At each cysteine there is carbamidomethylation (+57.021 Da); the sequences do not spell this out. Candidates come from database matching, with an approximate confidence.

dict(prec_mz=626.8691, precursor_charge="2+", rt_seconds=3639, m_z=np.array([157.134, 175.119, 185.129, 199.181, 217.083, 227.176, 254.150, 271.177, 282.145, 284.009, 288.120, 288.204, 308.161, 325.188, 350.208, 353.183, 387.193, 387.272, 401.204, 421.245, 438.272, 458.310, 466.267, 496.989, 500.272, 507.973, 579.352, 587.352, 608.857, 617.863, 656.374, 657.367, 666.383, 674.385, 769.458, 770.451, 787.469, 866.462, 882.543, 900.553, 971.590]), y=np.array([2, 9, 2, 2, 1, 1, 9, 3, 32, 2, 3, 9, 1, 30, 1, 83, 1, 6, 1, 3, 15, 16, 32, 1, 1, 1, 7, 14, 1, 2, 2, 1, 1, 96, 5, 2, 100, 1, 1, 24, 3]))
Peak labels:
175.119,y1 +R
288.204,y2 +L
387.272,y3 +V
458.310,y4 +A
587.352,y5 +E
674.385,y6 +S
787.469,y7 +L
900.553,y8 +L
971.590,y9 +A
282.145,b3 +[Gln->pyro-Glu]-QGL
353.183,b4 +A
466.267,b5 +L
579.352,b6 +L
666.383,b7 +S
866.462,b9 +EA
271.177,y2-NH3
656.374,y6-H2O
769.458,y7-H2O
882.543,y8-H2O
254.150,a3
325.188,a4
438.272,a5
617.863,precursor-H2O(2+)
157.134,int. LA-CO
185.129,int. LA
199.181,int. LL-CO
217.083,int. SE
227.176,int. LL
288.120,int. SEA
401.204,int. LSEA
Peptide call: [Gln->pyro-Glu]-QGLALLSEAVLR
Certainty: 0.99
Chemical formula: C56H97N15O17 | Error: +4.0 ppm | Share of listed intensity explained: 97% | From protein: Erythropoietin (EPO, P01588) | Protein's organism: Homo sapiens | Observed mass: 1251.724 Da | Order not shown by the fragments: Q1-L3

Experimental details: The sample was sourced from Homo sapiens. Ion dissociation was performed by HCD.